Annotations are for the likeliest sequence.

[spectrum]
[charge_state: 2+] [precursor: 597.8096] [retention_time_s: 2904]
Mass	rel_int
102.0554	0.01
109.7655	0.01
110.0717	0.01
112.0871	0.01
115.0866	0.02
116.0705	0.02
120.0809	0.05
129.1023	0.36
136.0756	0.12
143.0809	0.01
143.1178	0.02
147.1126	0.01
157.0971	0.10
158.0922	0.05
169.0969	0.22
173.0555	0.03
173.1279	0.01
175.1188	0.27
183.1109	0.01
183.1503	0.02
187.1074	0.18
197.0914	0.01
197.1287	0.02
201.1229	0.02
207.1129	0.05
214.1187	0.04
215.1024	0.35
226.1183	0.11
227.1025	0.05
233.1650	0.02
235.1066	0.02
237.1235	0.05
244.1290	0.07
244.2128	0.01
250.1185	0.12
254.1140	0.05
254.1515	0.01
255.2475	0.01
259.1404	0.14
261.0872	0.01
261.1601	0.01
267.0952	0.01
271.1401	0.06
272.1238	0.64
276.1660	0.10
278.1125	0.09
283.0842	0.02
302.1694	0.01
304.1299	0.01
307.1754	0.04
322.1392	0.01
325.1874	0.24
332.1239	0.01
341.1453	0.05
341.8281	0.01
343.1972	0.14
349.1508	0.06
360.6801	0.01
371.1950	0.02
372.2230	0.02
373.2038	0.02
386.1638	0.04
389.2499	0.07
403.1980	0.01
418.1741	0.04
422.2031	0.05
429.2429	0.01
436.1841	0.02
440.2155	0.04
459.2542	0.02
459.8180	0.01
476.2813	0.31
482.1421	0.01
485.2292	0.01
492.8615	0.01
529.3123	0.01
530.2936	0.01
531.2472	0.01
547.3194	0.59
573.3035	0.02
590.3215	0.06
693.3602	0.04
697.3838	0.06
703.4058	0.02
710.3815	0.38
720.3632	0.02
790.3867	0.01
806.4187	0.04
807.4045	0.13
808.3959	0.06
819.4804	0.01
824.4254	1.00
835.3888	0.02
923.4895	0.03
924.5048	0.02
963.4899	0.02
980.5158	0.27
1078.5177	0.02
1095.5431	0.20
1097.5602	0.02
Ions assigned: 175.1188 [y1] | 276.1660 [y2] | 389.2499 [y3] | 476.2813 [y4] | 547.3194 [y5] | 710.3815 [y6] | 824.4254 [y7] | 923.4895 [y8] | 980.5158 [y9] | 1095.5431 [y10] | 215.1024 [b2] | 272.1238 [b3] | 371.1950 [b4] | 158.0922 [y1-NH3] | 259.1404 [y2-NH3] | 372.2230 [y3-NH3] | 459.2542 [y4-NH3] | 529.3123 [y5-H2O] | 530.2936 [y5-NH3] | 693.3602 [y6-NH3] | 806.4187 [y7-H2O] | 807.4045 [y7-NH3] | 963.4899 [y9-NH3] | 1078.5177 [y10-NH3] | 197.0914 [b2-H2O] | 254.1140 [b3-H2O] | 187.1074 [a2] | 244.1290 [a3] | 343.1972 [a4] | 129.1023 [int(GV-CO)] | 157.0971 [int(GV)] | 173.0555 [int(DG)] | 173.1279 [int(SI-CO)] | 183.1109 [int(SI-H2O)] | 201.1229 [int(SI)] | 207.1129 [int(YA-CO)] | 214.1187 [int(VN)] | 235.1066 [int(YA)] | 250.1185 [int(NY-CO)] | 271.1401 [int(GVN)] | 278.1125 [int(NY)] | 302.1694 [int(SIT)] | 304.1299 [int(YAS-H2O)] | 322.1392 [int(YAS)] | 349.1508 [int(NYA)] | 386.1638 [int(DGVN)] | 436.1841 [int(NYAS)] | 112.0871 [Imm-R-NH3] | 136.0756 [Imm-Y]
First choice: VDGVNYASITR
Match probability: 0.99
Monoisotopic mass: 1193.6041 Da
Precursor error: +0.5 ppm
Explained intensity: 79%
Source protein: Cathepsin Z (CTSZ, Q9UBR2)
Taxon: Homo sapiens
Precursor neutral mass: 1193.605 Da

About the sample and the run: Sample organism: Homo sapiens. The study characterises protein phosphorylation changes in human primary macrophages infected with influenza A virus (H3N2 Udorn) for 6 hours, compared with uninfected cells. Digested lysates were fractionated by strong cation exchange, and the fractions were phosphopeptide-enriched and analysed by LC-MS/MS. Conditions of this sample: material: primary macrophages; treatment: uninfected; time: 6 h; extract: phosphopeptide enrichment (iron affinity); method: Q Exactive positive DDA top10 HCD, 110 min gradient. The technique used to fragment the peptides was HCD.